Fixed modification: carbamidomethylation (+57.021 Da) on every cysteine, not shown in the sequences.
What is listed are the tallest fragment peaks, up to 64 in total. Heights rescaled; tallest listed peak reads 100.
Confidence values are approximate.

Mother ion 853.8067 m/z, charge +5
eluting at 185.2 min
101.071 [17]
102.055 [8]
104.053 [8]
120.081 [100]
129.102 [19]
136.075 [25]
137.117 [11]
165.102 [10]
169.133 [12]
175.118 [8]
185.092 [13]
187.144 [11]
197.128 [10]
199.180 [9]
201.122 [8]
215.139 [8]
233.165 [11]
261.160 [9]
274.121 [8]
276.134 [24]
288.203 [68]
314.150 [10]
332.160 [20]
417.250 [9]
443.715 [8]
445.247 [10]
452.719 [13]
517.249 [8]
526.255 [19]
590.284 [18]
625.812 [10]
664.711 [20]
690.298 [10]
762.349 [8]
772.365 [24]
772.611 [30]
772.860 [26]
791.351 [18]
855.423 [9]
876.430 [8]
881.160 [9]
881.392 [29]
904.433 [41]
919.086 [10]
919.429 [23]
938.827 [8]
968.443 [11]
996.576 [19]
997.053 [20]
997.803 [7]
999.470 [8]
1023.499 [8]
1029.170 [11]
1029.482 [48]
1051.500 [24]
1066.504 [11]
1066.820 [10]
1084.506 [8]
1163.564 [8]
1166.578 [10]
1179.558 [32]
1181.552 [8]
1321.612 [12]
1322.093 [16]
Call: FRCPETLFQPSFIGMESAGIHETTYN(deam)SIMKCDIDIR
How sure: 0.70
Also possible: FRCPETLFQPSFIGMESAGIHETTYNSIMKCDIDIR with an M+1 precursor (0.20)
A deamidated peptide is hard to tell from a heavier isotope of the unmodified one.
Measured neutral mass: 4263.997 Da
Annotation, assuming the first:
101.071 [17] <Imm-Q>
102.055 [8] <Imm-E>
104.053 [8] <Imm-M>
120.081 [100] <Imm-F>
129.102 [19] <?>
136.075 [25] <Imm-Y>
137.117 [11] <?>
165.102 [10] <?>
169.133 [12] <?>
175.118 [8] <y1+>
185.092 [13] <int PS>
187.144 [11] <int TL-CO>
197.128 [10] <int TL-H2O>
199.180 [9] <?>
201.122 [8] <int SI>
215.139 [8] <int TL>
233.165 [11] <int LF-CO>
261.160 [9] <int LF>
274.121 [8] <?>
276.134 [24] <int FQ>
288.203 [68] <y2+>
314.150 [10] <int PSF-H2O>
332.160 [20] <int PSF>
417.250 [9] <?>
443.715 [8] <b7-H2O++>
445.247 [10] <?>
452.719 [13] <b7++>
517.249 [8] <b8-H2O++>
526.255 [19] <b8++>
590.284 [18] <b9++>
625.812 [10] <y10++>
664.711 [20] <?>
690.298 [10] <b5+>
762.349 [8] <?>
772.365 [24] <?>
772.611 [30] <?>
772.860 [26] <?>
791.351 [18] <b6+>
855.423 [9] <?>
876.430 [8] <?>
881.160 [9] <?>
881.392 [29] <y23+++>
904.433 [41] <b7+>
919.086 [10] <y24+++>
919.429 [23] <?>
938.827 [8] <?>
968.443 [11] <?>
996.576 [19] <?>
997.053 [20] <?>
997.803 [7] <?>
999.470 [8] <?>
1023.499 [8] <a8+>
1029.170 [11] <?>
1029.482 [48] <y27+++>
1051.500 [24] <b8+>
1066.504 [11] <?>
1066.820 [10] <?>
1084.506 [8] <?>
1163.564 [8] <?>
1166.578 [10] <?>
1179.558 [32] <b9+>
1181.552 [8] <?>
1321.612 [12] <y23++>
1322.093 [16] <?>

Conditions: The sample derives from Homo sapiens. Recorded for this sample: material: prostate tissue (FFPE radical prostatectomy); extract: whole cell protein extract, SAX fractionated; method: Super-SILAC spike-in reference, Q Exactive. Digestion enzyme: trypsin. Fragmented by HCD.